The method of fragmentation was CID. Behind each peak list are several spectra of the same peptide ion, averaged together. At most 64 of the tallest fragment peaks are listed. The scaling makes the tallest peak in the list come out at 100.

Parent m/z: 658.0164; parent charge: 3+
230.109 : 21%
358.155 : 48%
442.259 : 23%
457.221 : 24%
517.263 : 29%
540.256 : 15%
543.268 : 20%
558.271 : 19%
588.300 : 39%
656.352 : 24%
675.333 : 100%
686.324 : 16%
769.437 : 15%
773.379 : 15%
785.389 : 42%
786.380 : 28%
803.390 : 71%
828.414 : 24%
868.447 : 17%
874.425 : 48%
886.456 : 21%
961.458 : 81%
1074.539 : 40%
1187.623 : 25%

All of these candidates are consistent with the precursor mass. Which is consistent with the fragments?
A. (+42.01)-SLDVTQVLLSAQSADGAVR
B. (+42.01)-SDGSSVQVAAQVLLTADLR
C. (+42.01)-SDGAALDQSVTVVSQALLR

Result: A, (+42.01)-SLDVTQVLLSAQSADGAVR.

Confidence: high, 99%
Assigned peaks: int. TQ 230.109, b3 358.155, int. TQVL 442.259, b4 457.221, y5 517.263, b5-H2O 540.256, b5 558.271, y6 588.300, y7 675.333, b6 686.324, b7 785.389, b7 13C 786.380, y8 803.390, y9 874.425, y10 961.458, y11 1074.539, y12 1187.623